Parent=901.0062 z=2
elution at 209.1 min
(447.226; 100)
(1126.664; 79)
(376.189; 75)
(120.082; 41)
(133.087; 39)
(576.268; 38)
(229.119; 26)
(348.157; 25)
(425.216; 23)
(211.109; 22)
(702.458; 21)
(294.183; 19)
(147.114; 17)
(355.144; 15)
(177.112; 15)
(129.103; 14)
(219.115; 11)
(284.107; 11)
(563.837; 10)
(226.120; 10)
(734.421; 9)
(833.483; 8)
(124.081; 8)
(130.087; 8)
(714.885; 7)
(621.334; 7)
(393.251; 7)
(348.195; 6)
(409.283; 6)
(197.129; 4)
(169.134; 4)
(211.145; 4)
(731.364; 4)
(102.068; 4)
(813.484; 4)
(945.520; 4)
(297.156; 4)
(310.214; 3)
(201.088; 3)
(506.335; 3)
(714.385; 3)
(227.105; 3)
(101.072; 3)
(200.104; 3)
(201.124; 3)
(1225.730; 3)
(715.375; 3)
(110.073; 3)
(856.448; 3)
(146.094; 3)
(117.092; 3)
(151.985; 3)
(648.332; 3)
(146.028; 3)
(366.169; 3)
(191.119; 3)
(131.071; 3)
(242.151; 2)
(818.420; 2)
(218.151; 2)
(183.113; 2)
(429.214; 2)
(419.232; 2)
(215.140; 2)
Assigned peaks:
m/z 147.114: y1
m/z 294.183: y2
m/z 393.251: y3
m/z 506.335: y4
m/z 702.458: y6
m/z 1126.664: y10
m/z 563.837: y10++
m/z 1225.730: y11
m/z 229.119: b2
m/z 376.189: b3
m/z 447.226: b4
m/z 576.268: b5
m/z 129.103: y1-H2O
m/z 130.087: y1-NH3
m/z 813.484: y7-NH3
m/z 211.109: b2-H2O
m/z 429.214: b4-H2O
m/z 201.124: a2
m/z 348.195: a3
m/z 419.232: a4
m/z 169.134: int(VP-CO)
m/z 191.119: int(FA-CO)
m/z 197.129: int(VP)
m/z 200.104: int(QA)
m/z 201.088: int(AE)
m/z 219.115: int(FA)
m/z 226.120: int(PQ)
m/z 297.156: int(PQA)
m/z 310.214: int(PVL)
m/z 348.157: int(FAE)
m/z 409.283: int(PVLV)
m/z 425.216: int(PQAQ)
m/z 621.334: int(PQAQPV)
m/z 101.072: immonium Q
m/z 120.082: immonium F
Plausible peptides:
1. [+42.0106]-SVFAEVPQAQPVLVFK | 99%
Chemical formula: C86H133N19O23 | Species: Homo sapiens | Residues the ladder does not order: S1-V2, P7-Q10, P11-V12

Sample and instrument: Species sampled: Homo sapiens. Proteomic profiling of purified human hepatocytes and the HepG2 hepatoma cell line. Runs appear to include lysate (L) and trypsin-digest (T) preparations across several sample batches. Experimental condition: method: Q Exactive, LC-MS/MS. Method used for fragmentation: HCD.